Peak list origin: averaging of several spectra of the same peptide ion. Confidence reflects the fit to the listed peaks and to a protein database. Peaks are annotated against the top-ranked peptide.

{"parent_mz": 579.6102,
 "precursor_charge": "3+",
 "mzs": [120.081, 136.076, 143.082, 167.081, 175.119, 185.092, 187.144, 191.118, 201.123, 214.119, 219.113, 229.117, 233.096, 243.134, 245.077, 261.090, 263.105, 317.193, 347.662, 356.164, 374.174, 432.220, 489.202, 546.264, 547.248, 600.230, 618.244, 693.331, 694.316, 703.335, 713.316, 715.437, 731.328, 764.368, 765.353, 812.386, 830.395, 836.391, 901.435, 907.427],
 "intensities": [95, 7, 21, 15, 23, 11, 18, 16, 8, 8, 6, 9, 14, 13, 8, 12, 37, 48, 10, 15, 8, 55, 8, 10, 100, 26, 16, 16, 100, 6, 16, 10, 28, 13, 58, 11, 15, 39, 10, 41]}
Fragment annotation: 175.12 is y1 +R, 317.19 is y3 +AA, 432.22 is y4 +D, 547.25 is y5 +N[+0.9840], 694.32 is y6 +F, 347.66 is y6++, 765.35 is y7 +A, 836.39 is y8 +A, 907.43 is y9 +A, 261.09 is b2 +EM, 374.17 is b3 +L, 618.24 is b5 +ED, 731.33 is b6 +L, 830.40 is b7 +V, 901.44 is b8 +A, 356.16 is b3-H2O, 600.23 is b5-H2O, 713.32 is b6-H2O, 812.39 is b7-H2O, 233.10 is a2, 703.34 is a6, 143.08 is internal AA, 191.12 is internal AF-CO, 201.12 is internal DL-CO, 214.12 is internal AAA, 219.11 is internal AF, 229.12 is internal DL, 243.13 is internal LE, 245.08 is internal ED, 263.11 is internal FN[+0.9840], 489.20 is internal MLED, 120.08 is imm(F)
Proposed peptide: EMLEDLVAAAFN[+0.9840]DAAR (secure)
Modifications: deamidation on N12
Chemical formula: C74H117N19O27S
Theoretical neutral mass: 1735.8087 Da
Intensity explained: 90%
Backbone bonds with an ion: 12 of 15
Source protein: Nucleoid-associated protein YbaB (ybaB, P0A8B5)
Position in protein: 67-82
Organism: Escherichia coli
Order not fixed by the main ion series: E1-M2, E4-D5

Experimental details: Source species: Escherichia coli. Fragmentation was done with HCD.